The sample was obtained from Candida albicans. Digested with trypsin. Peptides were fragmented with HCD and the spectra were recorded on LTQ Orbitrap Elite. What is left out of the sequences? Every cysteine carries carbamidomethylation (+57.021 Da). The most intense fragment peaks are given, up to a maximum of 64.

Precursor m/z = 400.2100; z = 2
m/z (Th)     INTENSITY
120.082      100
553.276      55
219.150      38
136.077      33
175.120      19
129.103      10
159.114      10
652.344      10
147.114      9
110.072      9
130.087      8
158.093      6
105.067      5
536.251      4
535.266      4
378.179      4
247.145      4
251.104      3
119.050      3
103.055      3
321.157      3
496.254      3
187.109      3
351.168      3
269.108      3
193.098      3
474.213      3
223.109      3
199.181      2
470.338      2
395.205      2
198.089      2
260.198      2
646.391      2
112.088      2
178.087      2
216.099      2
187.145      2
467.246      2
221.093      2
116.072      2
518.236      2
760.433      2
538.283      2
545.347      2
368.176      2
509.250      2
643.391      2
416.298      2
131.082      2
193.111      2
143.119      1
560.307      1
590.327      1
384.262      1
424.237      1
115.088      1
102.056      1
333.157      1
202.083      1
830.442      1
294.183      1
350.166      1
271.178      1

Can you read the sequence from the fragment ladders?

The neutral mass calculated from the precursor m/z 400.2100 and charge 2+ is 798.405 Da.

y ladder, starting at 19.018 for water plus a proton, read from the C-terminus:
y1 175.120: +156.102 = R
y3 395.205: +220.085 = possibly G + Y (order not shown)
y4 496.254: +101.049 = T
y5 553.276: +57.022 = G
y6 652.344: +99.068 = V
The last y ion falls 147.07 short of MH+, which corresponds to F

Sequence with mass gaps: FVGT[220.085 Da]R.

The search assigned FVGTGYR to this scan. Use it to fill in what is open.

220.085 Da is GY, whose residues add up to 220.085.
Its calculated mass is 798.402 Da, and the precursor gives 798.405.

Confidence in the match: 0.99
Fragment matches: 112.09 R-NH3 immonium, 120.08 F immonium, 136.08 Y immonium, 158.09 y1-NH3, 175.12 y1, 193.10 int. GY-CO, 198.09 int. GTG-H2O, 216.10 int. GTG, 219.15 a2, 221.09 int. GY, 247.15 b2, 321.16 y2-NH3, 378.18 y3-NH3, 395.21 y3, 496.25 y4, 535.27 y5-H2O, 536.25 y5-NH3, 553.28 y5, 652.34 y6